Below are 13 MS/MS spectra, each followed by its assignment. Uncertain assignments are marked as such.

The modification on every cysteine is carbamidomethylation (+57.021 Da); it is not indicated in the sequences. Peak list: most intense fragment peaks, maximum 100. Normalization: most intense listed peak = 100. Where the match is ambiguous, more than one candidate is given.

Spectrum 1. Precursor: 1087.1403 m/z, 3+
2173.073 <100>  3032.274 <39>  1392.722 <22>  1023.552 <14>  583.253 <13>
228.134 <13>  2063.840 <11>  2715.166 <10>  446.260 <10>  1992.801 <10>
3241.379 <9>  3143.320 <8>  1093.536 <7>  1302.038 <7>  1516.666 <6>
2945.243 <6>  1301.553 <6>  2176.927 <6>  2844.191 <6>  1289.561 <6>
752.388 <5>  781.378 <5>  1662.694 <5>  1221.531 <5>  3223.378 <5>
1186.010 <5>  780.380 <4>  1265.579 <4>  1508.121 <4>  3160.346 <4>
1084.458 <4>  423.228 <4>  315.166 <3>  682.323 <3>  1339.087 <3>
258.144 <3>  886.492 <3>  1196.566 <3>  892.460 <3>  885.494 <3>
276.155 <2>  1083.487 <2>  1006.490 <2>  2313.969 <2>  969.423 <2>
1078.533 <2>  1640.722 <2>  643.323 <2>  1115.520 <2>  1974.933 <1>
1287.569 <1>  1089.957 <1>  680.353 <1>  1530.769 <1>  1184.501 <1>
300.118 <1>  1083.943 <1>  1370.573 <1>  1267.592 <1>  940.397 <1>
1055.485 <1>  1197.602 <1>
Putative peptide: VQSTELCAGHLAGGTDSCQGDSGGPLVCFEK + a sodium ion in place of a proton (+21.982 Da) (site open) 90%
Protein's organism: Homo sapiens
Precursor neutral mass: 3258.399 Da
Ions assigned: {"228.134": "b2", "258.144": "y2-H2O", "276.155": "y2", "315.166": "b3", "423.228": "y3", "583.253": "y4", "682.323": "y5", "892.460": "y7", "1006.490": "y9", "1083.487": "b10", "1083.943": "b21^2", "1093.536": "y10", "1184.501": "b24^2", "1186.010": "y23^2", "1196.566": "b11", "1221.531": "y24^2", "1265.579": "y12", "1267.592": "b12", "1289.561": "b26^2", "1301.553": "y25^2", "1339.087": "b27^2", "1508.121": "y29-NH3^2", "1516.666": "y29^2", "1640.722": "y15", "1992.801": "y19", "2063.840": "y20", "2176.927": "y21", "2313.969": "y22", "2715.166": "y26", "2844.191": "y27", "2945.243": "y28", "3032.274": "y29", "3143.320": "y30-NH3", "3160.346": "y30"}

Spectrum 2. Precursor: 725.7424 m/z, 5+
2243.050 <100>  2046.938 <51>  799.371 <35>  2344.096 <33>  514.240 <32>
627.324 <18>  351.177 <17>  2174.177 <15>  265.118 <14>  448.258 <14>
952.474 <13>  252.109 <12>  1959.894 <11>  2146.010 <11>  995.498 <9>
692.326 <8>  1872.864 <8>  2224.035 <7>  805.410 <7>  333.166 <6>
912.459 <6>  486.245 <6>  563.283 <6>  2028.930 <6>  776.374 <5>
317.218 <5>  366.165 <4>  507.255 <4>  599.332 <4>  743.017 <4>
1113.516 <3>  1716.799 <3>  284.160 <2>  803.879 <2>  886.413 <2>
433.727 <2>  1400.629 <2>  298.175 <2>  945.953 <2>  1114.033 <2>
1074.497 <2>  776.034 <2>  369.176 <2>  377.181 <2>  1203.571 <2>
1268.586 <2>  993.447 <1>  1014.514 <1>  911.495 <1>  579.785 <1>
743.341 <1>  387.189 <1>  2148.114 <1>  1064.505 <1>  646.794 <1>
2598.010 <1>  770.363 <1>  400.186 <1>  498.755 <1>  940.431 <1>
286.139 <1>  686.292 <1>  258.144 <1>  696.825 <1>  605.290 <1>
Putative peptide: unknown
Precursor neutral mass: 3623.676 Da

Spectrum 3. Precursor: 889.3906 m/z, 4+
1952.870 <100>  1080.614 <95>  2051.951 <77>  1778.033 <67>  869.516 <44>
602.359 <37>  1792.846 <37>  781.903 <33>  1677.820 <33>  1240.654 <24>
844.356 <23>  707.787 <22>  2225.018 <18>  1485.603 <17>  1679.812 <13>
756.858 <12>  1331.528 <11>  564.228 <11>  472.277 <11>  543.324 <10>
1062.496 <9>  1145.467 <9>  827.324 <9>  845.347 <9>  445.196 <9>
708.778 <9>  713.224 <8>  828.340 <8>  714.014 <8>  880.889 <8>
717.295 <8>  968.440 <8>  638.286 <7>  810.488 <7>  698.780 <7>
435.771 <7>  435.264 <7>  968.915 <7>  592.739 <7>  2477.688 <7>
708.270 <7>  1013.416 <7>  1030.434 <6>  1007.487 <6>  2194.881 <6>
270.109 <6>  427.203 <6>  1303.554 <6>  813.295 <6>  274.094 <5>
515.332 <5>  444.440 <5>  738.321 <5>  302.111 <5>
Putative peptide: QCRPNGMWDGETAVCDN(deam)GAGHCPNPGISLGAVR 90%
Chemical formula: C144H224N48O50S4
Backbone bonds with an ion: 15 of 32
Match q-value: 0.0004
Protein's organism: Homo sapiens
Precursor neutral mass: 3553.533 Da
Ions assigned: {"302.111": "WD internal", "435.264": "y9^2", "445.196": "b3", "515.332": "y5", "564.228": "b9-H2O^2", "592.739": "b10-H2O^2", "602.359": "y6", "638.286": "b5-H2O", "707.787": "b12-H2O^2", "708.270": "b12-NH3^2", "708.778": "b12-NH3^2 13C", "781.903": "y16^2", "827.324": "b7-NH3", "844.356": "b7", "869.516": "y9", "968.440": "y19-NH3^2", "1013.416": "b8-NH3", "1030.434": "b8", "1080.614": "y11", "1145.467": "b9", "1240.654": "y12", "1331.528": "b11", "1485.603": "b13-H2O", "1677.820": "y17", "1792.846": "y18", "1952.870": "y19", "2051.951": "y20"}

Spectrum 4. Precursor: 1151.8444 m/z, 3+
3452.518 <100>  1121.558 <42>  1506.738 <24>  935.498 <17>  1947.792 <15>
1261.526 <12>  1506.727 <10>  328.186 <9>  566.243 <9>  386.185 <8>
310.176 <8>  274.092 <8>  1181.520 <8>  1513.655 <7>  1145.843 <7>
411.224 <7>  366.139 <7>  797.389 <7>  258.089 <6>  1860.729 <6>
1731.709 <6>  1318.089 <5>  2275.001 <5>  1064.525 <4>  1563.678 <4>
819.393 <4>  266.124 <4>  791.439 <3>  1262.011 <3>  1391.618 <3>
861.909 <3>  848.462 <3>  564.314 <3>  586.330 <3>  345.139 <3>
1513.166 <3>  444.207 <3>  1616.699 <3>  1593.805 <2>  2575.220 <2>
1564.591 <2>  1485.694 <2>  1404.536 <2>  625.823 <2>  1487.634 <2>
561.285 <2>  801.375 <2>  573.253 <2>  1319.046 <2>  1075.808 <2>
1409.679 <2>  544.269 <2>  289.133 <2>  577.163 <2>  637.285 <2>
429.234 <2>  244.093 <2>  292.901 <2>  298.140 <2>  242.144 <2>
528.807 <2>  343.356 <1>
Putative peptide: EVVTDQFLCSGTQEDESPCKGESGGAVFLER + a sodium ion in place of a proton (+21.982 Da) (site open) 90%
Protein's organism: Homo sapiens
Precursor neutral mass: 3452.511 Da
Ions assigned: {"244.093": "DQ internal", "258.089": "PC internal", "289.133": "CK internal", "310.176": "b3-H2O", "328.186": "b3", "345.139": "TDQ internal", "386.185": "PCK internal", "411.224": "b4-H2O", "429.234": "b4", "444.207": "VTDQ internal", "544.269": "b5", "561.285": "y11^2", "564.314": "y4", "791.439": "y7", "797.389": "y15^2", "801.375": "b7-H2O", "819.393": "b7", "848.462": "y8", "861.909": "y16^2", "935.498": "y9", "1064.525": "y10", "1075.808": "y29^3", "1121.558": "y11", "1145.843": "p-H2O^3", "1181.520": "y22^2", "1261.526": "y23^2", "1318.089": "y24^2", "1391.618": "y25^2", "1409.679": "y13", "1506.738": "y14", "1513.166": "y27^2", "1513.655": "y27^2 13C", "1563.678": "y28^2", "1616.699": "b14", "1731.709": "b15", "1860.729": "b16", "1947.792": "b17", "2275.001": "y21"}

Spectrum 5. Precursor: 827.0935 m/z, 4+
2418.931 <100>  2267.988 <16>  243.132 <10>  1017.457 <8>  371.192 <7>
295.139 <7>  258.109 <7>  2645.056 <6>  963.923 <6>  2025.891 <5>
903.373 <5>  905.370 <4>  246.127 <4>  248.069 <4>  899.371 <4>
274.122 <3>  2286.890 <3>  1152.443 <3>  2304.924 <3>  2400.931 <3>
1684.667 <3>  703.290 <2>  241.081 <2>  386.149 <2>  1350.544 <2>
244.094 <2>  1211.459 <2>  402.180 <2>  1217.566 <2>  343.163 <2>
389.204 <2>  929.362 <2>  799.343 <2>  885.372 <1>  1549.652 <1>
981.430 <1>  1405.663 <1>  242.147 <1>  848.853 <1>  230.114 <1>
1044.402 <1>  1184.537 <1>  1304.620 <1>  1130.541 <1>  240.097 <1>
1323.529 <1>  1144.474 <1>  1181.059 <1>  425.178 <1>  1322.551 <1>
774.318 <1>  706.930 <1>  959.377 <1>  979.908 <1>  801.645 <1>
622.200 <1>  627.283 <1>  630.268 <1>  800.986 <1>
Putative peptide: HGTECTLCQCKN(deam)GHICCSVDPQCLQEL 85%; else HGTECTLCQ(deam)CKNGHICCSVDPQCLQEL 5%
The doubt is over which residue is modified.
Chemical formula: C130H209N41O48S6
Backbone bonds with an ion: 10 of 26
Protein's organism: Homo sapiens
Precursor neutral mass: 3304.345 Da
Ions assigned under the best match: {"230.114": "QE-CO internal", "240.097": "QE-H2O internal", "243.132": "y2-H2O", "246.127": "LC-CO internal", "248.069": "CS internal", "258.109": "QE internal", "274.122": "LC internal", "371.192": "y3-H2O", "386.149": "PQC internal", "389.204": "y3", "402.180": "LCQ internal", "425.178": "b4", "774.318": "b13^2", "799.343": "b7", "899.371": "b15^2", "959.377": "b8", "1152.443": "b19^2", "1322.551": "b22^2", "1684.667": "b14", "2286.890": "b19-NH3", "2400.931": "b20-H2O", "2418.931": "b20"}

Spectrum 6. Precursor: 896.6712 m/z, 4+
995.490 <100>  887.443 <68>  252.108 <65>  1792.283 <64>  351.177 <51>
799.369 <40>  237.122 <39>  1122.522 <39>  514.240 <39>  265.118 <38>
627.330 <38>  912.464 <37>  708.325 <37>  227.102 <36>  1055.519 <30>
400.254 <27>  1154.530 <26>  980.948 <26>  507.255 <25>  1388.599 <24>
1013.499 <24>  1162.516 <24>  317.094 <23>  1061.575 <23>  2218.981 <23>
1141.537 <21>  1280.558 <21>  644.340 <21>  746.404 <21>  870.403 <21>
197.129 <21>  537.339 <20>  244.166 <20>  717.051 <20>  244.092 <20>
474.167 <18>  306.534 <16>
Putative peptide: HNVYIN(deam)GITYTPVSSTNEKDMYSFLEDM(ox)GLK 85%
Chemical formula: C158H239N37O54S2
Backbone bonds with an ion: 9 of 30
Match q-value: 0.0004
Protein's organism: Homo sapiens
Precursor neutral mass: 3582.656 Da
Ions assigned: {"197.129": "PV internal", "237.122": "TY-CO internal", "244.092": "NE internal", "252.108": "b2", "265.118": "TY internal", "351.177": "b3", "400.254": "y4-CH4SO", "507.255": "b9^2", "514.240": "b4", "627.330": "b5", "708.325": "y6", "799.369": "b7", "912.464": "b8", "995.490": "b9-H2O", "1013.499": "b9", "1055.519": "y9"}

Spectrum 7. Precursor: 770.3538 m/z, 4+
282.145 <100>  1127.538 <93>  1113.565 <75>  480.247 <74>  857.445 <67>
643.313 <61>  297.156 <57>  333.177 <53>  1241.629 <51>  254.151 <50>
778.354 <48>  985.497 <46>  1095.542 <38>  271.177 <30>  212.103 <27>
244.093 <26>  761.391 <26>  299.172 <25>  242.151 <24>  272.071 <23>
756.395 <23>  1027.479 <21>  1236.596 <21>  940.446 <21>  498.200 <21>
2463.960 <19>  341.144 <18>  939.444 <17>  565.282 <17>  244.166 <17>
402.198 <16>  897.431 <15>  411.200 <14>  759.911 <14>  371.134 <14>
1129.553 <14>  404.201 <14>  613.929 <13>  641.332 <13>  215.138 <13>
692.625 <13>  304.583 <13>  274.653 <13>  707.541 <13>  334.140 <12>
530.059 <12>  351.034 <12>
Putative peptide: CQ(-nh3)VKDHEDSSLQWSNPAQQTLYFGEK 35%
Precursor neutral mass: 3077.386 Da
Ions assigned: {"272.071": "b2", "297.156": "PAQ internal", "333.177": "y3", "334.140": "FGE internal", "371.134": "b3", "411.200": "NPAQ internal", "480.247": "y4", "498.200": "b8^2", "641.332": "y11^2", "643.313": "y5", "756.395": "y6", "857.445": "y7", "985.497": "y8", "1095.542": "y9-H2O", "1113.565": "y9"}

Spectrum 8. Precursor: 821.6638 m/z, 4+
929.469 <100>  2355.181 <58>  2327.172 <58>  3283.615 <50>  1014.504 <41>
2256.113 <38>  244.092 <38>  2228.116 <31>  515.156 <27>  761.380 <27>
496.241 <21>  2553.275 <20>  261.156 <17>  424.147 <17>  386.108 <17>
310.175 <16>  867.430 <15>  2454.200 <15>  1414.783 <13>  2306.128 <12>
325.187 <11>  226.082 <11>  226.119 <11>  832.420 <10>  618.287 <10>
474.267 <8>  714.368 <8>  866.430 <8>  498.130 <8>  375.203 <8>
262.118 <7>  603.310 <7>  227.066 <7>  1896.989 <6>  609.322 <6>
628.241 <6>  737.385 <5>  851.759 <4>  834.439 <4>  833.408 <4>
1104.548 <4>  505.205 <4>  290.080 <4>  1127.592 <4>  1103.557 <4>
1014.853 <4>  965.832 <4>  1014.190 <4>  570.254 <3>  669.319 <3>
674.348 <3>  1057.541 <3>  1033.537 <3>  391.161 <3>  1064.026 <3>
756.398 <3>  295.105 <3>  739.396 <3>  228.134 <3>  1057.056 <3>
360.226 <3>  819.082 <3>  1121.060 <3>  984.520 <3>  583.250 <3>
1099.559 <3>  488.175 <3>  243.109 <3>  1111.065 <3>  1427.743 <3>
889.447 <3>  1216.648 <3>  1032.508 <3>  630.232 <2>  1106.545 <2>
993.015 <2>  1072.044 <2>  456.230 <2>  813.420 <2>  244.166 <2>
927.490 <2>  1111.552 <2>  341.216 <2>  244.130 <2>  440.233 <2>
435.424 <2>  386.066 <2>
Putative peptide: DQFNLIVFSTEATQWRPSLVPASAENVNK and a sodium ion in place of a proton (+21.982 Da), position not fixed by the fragments 90%
Protein's organism: Homo sapiens
Precursor neutral mass: 3282.626 Da
Ions assigned: {"226.082": "b2-H2O", "227.066": "b2-NH3", "228.134": "NL internal", "244.092": "b2", "244.130": "y2-NH3", "261.156": "y2", "262.118": "FN internal", "341.216": "NLI internal", "360.226": "y3", "375.203": "FNL internal", "391.161": "b3", "456.230": "y9-H2O^2", "474.267": "y4", "488.175": "b4-NH3", "505.205": "b4", "570.254": "PASAEN internal", "603.310": "y5", "618.287": "b5", "674.348": "y6", "761.380": "y7", "813.420": "b7-NH3", "832.420": "y8", "834.439": "y15^2", "851.759": "y23^3", "889.447": "y24^3", "929.469": "y9", "984.520": "y18^2", "1014.190": "y27^3", "1896.989": "y17", "2228.116": "a19", "2256.113": "b19", "2327.172": "a20", "2355.181": "b20", "2454.200": "y22", "2553.275": "y23"}

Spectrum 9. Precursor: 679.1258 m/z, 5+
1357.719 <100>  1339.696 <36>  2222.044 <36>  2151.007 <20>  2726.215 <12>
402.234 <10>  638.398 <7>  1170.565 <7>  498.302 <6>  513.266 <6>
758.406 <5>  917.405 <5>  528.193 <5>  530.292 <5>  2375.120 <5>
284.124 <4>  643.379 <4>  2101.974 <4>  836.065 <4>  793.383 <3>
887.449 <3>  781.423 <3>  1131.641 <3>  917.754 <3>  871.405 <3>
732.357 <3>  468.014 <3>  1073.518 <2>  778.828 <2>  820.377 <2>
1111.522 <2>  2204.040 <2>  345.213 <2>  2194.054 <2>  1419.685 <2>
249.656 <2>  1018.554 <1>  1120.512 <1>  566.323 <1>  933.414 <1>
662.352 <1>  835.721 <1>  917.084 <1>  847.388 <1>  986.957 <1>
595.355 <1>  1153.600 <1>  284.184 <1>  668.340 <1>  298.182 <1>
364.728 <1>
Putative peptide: LLRDPADASE(me)AHESSSRGEAGAPGEEDIQGPTK 70%; else LLRDPAD(me)ASEAHESSSRGEAGAPGEEDIQGPTK 5%; else LLRDPADASEAHE(me)SSSRGEAGAPGEEDIQGPTK 5%
The doubt is over which residue is modified.
Protein's organism: Homo sapiens
Precursor neutral mass: 3390.593 Da
Ions assigned under the best match: {"249.656": "b4^2", "284.124": "DPA internal", "298.182": "b5^2", "345.213": "y3", "402.234": "y4", "498.302": "b4", "513.266": "y5-NH3", "528.193": "PGEED internal", "530.292": "y5", "595.355": "b5", "643.379": "y6", "758.406": "y7", "781.423": "b7", "835.721": "b25^3", "847.388": "y25^3", "887.449": "y8", "917.084": "b27^3", "986.957": "y20^2", "1073.518": "y10", "1111.522": "b22^2", "1153.600": "b11", "1170.565": "y11", "1419.685": "b13", "2101.974": "y21", "2151.007": "b21", "2194.054": "a22", "2204.040": "b22-H2O", "2222.044": "b22", "2726.215": "y27"}

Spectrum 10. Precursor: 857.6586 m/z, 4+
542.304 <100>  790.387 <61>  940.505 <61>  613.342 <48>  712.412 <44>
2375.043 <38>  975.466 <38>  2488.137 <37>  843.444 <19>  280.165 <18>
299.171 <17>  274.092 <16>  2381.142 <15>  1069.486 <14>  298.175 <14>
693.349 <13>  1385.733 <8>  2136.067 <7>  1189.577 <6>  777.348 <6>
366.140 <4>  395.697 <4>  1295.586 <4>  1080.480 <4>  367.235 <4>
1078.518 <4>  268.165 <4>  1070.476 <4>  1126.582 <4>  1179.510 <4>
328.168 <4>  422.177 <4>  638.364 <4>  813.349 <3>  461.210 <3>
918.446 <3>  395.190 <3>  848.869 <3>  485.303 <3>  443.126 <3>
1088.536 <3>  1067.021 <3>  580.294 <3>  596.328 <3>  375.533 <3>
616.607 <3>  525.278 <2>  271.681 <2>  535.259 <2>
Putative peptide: VQALNDMGFAPEPAVVMGHSGEDLPMVAPGNVR and a sodium ion in place of a proton (+21.982 Da), position not fixed by the fragments 40%
Precursor neutral mass: 3426.605 Da
Ions assigned: {"268.165": "PAV internal", "299.171": "b3", "328.168": "PMV internal", "367.235": "PAVV internal", "525.278": "y5-NH3", "542.304": "y5", "613.342": "y6", "712.412": "y7", "843.444": "y8", "940.505": "y9", "1179.510": "b23-NH3^2", "2375.043": "b23", "2381.142": "y23", "2488.137": "b24"}

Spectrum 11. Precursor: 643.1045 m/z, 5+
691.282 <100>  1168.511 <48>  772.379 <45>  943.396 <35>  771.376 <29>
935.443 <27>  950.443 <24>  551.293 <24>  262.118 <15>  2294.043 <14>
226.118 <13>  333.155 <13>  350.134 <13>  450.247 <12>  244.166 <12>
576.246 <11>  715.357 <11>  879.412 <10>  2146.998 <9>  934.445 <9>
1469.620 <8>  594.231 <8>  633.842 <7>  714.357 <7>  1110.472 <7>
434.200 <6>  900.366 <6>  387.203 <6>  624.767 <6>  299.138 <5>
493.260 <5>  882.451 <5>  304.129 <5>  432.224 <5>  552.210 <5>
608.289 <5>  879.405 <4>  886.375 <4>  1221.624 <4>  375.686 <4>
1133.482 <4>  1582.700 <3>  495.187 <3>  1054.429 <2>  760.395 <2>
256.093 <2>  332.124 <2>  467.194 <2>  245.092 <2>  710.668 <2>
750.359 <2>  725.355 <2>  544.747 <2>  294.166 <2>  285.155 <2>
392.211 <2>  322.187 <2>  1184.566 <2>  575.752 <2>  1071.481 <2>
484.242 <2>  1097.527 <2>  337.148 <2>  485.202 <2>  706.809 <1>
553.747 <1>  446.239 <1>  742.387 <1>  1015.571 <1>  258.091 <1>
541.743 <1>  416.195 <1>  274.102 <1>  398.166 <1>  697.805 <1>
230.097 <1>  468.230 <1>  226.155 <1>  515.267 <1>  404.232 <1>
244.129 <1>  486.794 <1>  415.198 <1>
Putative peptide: RHQEAQEACSSQGLILHGSGM(ox)LLPCGSDR isolated at M+1 90%
Chemical formula: C129H212N44O46S3
Backbone bonds with an ion: 13 of 28
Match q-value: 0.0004
Protein's organism: Homo sapiens
Precursor neutral mass: 3210.486 Da (M+1 peak)
Ions assigned: {"294.166": "b2", "375.686": "b6^2", "434.200": "y4", "594.231": "y5", "624.767": "y12-NH3^2", "691.282": "y6", "697.805": "b12-H2O^2", "706.809": "b12^2", "750.359": "b6", "879.405": "b7", "950.443": "b8", "1110.472": "b9", "1469.620": "b13", "1582.700": "b14", "2146.998": "b20", "2294.043": "b21"}

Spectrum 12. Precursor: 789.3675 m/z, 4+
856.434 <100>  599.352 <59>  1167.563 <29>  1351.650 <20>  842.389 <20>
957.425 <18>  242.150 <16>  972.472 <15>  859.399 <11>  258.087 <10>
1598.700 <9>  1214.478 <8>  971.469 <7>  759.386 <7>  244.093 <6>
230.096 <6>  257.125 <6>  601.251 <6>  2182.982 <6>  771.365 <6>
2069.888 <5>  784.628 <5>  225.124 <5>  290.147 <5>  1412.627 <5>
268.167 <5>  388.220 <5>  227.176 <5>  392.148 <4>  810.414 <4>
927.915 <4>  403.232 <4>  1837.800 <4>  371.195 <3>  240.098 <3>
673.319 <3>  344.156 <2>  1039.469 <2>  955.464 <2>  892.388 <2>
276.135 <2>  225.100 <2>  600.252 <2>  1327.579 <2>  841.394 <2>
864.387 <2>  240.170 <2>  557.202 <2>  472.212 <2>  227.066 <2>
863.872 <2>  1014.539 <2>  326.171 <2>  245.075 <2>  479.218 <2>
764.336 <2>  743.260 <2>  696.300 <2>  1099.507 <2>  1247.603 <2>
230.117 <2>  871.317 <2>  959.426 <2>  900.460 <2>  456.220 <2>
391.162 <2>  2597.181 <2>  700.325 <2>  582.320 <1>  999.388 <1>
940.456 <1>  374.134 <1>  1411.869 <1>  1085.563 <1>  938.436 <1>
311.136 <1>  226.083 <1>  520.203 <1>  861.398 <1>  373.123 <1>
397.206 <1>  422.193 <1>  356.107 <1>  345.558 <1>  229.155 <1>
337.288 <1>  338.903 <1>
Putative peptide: LQETSNWLLSQQQADGSFQDPCPVLDR and a sodium ion in place of a proton (+21.982 Da), position not fixed by the fragments 90%
Protein's organism: Homo sapiens
Precursor neutral mass: 3153.441 Da
Ions assigned: {"225.124": "b2-NH3", "227.176": "LL internal", "242.150": "b2", "244.093": "QD internal", "257.125": "QQ internal", "276.135": "FQ internal", "290.147": "y2", "344.156": "SQQ internal", "371.195": "b3", "391.162": "FQD internal", "403.232": "y3", "456.220": "QQQA internal", "582.320": "y5-NH3", "599.352": "y5", "673.319": "b6", "759.386": "y6", "764.336": "y13^2", "841.394": "b7-H2O", "856.434": "y7", "859.399": "b7", "863.872": "y15^2", "927.915": "y16^2", "955.464": "b8-NH3", "971.469": "y8", "972.472": "b8", "1085.563": "b9", "1099.507": "y9", "1598.700": "y14", "1837.800": "y16-NH3", "2069.888": "y18", "2182.982": "y19"}

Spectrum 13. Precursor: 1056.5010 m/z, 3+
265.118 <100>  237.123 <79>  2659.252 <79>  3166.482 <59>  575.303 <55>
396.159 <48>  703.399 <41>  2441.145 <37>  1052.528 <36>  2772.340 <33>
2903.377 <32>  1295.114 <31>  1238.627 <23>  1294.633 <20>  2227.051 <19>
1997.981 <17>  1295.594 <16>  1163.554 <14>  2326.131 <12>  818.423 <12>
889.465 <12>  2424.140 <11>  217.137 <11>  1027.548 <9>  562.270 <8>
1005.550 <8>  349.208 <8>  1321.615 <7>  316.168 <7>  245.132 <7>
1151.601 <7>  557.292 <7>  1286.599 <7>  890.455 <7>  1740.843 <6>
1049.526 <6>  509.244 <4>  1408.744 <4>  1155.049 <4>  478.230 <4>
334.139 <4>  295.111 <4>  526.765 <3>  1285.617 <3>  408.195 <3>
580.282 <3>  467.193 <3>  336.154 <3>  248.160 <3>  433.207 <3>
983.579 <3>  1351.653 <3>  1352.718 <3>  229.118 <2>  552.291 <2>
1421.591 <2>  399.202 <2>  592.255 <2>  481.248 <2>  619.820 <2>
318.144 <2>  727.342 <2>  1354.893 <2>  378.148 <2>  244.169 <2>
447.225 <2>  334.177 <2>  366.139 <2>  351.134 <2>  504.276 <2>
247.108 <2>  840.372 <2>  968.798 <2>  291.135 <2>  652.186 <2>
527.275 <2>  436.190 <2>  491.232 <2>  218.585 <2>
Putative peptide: TYMLAFDVNDEKNW(diox)GLSVYADKPETTK 85%
Chemical formula: C141H211N33O48S
Backbone bonds with an ion: 19 of 26
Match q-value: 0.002
Protein's organism: Homo sapiens
Precursor neutral mass: 3166.481 Da
Ions assigned: {"217.137": "ML-CO internal", "237.123": "a2", "245.132": "ML internal", "247.108": "b2-H2O", "248.160": "y2", "265.118": "b2", "295.111": "YM internal", "316.168": "MLA internal", "334.139": "AFD internal", "334.177": "VYA internal", "349.208": "y3", "378.148": "b3-H2O", "396.159": "b3", "408.195": "YML internal", "433.207": "AFDV internal", "447.225": "LAFD internal", "478.230": "YADK internal", "481.248": "a4", "491.232": "b4-H2O", "509.244": "b4", "526.765": "y9^2", "557.292": "y5-H2O", "562.270": "b5-H2O", "575.303": "y5", "580.282": "b5", "619.820": "y11^2", "703.399": "y6", "727.342": "b6", "818.423": "y7", "889.465": "y8", "1052.528": "y9", "1151.601": "y10", "1155.049": "y20-NH3^2", "1163.554": "y20^2", "1238.627": "y11", "1285.617": "y22-H2O^2", "1321.615": "y23-NH3^2", "1408.744": "y13", "1740.843": "y15", "1997.981": "y17", "2227.051": "y19", "2326.131": "y20", "2424.140": "y21-NH3", "2441.145": "y21", "2659.252": "y23", "2772.340": "y24", "2903.377": "y25"}

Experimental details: Species of origin: Homo sapiens. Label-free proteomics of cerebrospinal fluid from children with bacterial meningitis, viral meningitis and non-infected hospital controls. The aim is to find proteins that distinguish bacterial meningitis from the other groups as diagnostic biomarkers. Proteins were subjected to digestion with trypsin. MS/MS acquired on Q Exactive. Peaks come from MaxQuant's processed lists, in which most multiply charged fragments are given as 1+.